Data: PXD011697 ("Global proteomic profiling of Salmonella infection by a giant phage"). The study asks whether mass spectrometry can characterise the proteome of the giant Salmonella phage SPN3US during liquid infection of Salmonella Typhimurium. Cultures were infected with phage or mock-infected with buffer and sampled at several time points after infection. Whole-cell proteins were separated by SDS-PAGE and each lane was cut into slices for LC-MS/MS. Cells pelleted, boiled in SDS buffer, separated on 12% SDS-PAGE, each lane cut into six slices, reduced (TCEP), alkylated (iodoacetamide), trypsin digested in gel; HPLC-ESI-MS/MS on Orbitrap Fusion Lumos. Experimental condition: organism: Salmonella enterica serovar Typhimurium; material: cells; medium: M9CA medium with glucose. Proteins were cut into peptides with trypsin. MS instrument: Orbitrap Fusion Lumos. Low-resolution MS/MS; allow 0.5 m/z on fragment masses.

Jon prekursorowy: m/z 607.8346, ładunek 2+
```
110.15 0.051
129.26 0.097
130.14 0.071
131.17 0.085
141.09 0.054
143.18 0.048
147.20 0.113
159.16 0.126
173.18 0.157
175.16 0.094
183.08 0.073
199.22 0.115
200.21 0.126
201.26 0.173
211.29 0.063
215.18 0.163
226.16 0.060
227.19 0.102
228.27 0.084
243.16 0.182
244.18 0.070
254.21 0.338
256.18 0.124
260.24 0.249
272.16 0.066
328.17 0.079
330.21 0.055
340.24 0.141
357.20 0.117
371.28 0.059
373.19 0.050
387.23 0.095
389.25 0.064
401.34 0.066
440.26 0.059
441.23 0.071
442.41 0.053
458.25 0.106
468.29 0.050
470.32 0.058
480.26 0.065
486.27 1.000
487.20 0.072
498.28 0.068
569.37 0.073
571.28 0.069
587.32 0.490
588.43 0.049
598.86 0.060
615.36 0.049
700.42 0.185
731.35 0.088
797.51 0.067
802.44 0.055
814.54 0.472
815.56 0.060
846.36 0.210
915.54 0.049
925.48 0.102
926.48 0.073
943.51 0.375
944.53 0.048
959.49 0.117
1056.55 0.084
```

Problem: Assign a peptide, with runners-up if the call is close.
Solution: ASLENLTPELK
Chance of being right: 99%

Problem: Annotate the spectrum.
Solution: a2 (131.17), b2-H2O (141.09), y1 (147.20), b2 (159.16), y2-NH3 (243.16), b3-H2O (254.21), y2 (260.24), b3 (272.16), y3-H2O (371.28), a4 (373.19), y3 (389.25), b4 (401.34), y4-H2O (468.29), y4 (486.27), y4 isotope (487.20), b5-NH3 (498.28), y5-H2O (569.37), y5 (587.32), y5 isotope (588.43), precursor-H2O²⁺ (598.86), y6 (700.42), y7-NH3 (797.51), y7 (814.54), y7 isotope (815.56), y8-H2O (925.48), y8 (943.51), y8 isotope (944.53), y9 (1056.55)